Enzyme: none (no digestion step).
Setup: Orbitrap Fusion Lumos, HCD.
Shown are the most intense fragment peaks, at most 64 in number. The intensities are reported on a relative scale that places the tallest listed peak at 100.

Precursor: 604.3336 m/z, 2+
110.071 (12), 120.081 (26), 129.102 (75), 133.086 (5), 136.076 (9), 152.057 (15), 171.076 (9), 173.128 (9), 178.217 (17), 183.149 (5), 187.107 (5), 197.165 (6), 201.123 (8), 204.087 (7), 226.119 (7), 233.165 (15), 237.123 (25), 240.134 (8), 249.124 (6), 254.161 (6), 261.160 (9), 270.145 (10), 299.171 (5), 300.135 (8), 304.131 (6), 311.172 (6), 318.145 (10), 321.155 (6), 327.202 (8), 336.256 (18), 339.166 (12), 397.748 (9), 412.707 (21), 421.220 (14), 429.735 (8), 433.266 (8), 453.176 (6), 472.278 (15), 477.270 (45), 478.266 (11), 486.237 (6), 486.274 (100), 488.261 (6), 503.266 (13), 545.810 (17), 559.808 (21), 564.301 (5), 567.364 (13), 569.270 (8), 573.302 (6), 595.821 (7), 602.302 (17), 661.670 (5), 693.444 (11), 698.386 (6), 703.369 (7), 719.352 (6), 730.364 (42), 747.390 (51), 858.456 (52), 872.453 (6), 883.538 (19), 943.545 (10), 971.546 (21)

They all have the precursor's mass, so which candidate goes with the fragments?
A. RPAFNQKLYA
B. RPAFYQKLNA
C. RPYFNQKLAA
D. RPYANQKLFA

Choice D (RPYANQKLFA). The counts of b and y ions that match are 2 for A, 2 for B, 3 for C and 10 for D.

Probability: 99%
Peak assignments: {"120.08": "imm F", "136.08": "imm Y", "233.17": "internal-LF-CO", "237.12": "y_2", "254.16": "b_2", "261.16": "internal-LF", "421.22": "b_7-NH3++", "429.74": "b_7++", "477.27": "b_8-H2O++", "486.27": "b_8++", "488.26": "b_4", "559.81": "b_9++", "595.82": "prec-NH3++", "602.30": "b_5", "730.36": "b_6", "858.46": "b_7", "943.55": "a_8", "971.55": "b_8"}